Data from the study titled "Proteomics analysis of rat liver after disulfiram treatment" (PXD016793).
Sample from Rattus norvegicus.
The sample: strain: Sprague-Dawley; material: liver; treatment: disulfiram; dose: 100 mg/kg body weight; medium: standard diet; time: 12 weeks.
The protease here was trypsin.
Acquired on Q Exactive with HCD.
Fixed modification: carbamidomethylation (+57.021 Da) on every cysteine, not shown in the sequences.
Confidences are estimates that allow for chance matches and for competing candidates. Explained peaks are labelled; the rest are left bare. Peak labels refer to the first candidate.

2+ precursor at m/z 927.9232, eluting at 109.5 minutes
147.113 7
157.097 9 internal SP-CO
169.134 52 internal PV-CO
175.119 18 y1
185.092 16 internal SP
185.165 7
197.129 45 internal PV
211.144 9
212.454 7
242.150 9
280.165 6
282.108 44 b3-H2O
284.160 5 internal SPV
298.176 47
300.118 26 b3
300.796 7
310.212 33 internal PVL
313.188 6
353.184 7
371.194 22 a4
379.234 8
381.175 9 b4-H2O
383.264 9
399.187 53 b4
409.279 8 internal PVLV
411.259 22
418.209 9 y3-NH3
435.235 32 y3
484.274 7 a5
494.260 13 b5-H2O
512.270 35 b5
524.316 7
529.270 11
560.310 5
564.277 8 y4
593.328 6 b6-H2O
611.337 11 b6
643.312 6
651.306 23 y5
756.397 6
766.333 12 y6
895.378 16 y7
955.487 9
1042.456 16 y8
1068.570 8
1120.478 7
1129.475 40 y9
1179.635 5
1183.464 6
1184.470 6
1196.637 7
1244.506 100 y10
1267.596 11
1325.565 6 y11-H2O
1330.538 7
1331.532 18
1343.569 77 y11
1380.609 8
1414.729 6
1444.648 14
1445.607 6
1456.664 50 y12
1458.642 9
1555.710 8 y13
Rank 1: DSPVLVDSFEDSEPYR
Assignment confidence: 99%
Molecular formula: C81H119N19O31
Calculated monoisotopic mass: 1853.8319 Da
Mass error: -0.0 ppm
Matched intensity: 72%
From protein: Histidine-rich glycoprotein (Hrg, Q99PS8)
Species: Rattus norvegicus
Order not fixed by the main ion series: D1-P3, P14-Y15